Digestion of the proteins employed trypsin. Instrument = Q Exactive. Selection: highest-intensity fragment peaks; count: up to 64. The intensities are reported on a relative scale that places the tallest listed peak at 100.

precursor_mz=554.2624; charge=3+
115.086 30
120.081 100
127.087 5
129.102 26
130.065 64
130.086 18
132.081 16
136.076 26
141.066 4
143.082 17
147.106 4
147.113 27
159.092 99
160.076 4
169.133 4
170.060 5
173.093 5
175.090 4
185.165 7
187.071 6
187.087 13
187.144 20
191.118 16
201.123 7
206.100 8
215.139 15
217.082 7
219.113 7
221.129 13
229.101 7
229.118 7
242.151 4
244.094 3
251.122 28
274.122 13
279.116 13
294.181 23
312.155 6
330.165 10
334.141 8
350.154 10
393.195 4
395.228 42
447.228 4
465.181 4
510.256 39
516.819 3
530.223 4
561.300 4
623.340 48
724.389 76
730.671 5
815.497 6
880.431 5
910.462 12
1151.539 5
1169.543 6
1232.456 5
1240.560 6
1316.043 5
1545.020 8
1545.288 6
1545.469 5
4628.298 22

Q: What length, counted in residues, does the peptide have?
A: 15 amino acid residues.

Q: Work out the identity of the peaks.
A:
m/z 115.086: a2
m/z 120.081: imm(F)
m/z 129.102: y1-H2O
m/z 130.086: y1-NH3
m/z 143.082: b2
m/z 147.113: y1
m/z 159.092: imm(W)
m/z 187.071: int. AD
m/z 187.144: int. TL-CO
m/z 191.118: int. FA-CO
m/z 201.123: int. LD-CO
m/z 215.139: int. TL
m/z 217.082: int. DT
m/z 219.113: int. FA
m/z 229.118: int. LD
m/z 244.094: int. ADG
m/z 251.122: int. MF-CO
m/z 274.122: b3
m/z 279.116: int. MF
m/z 294.181: y2
m/z 312.155: int. TLD-H2O
m/z 330.165: int. TLD
m/z 334.141: int. FAD
m/z 350.154: int. AMF
m/z 395.228: y3
m/z 447.228: y7-NH3 2+
m/z 465.181: int. MFAD
m/z 510.256: y4
m/z 623.340: y5
m/z 724.389: y6
m/z 910.462: y7
m/z 1169.543: y10

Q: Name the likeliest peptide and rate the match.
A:
1. AAMFADGSWTLDTFK [secure]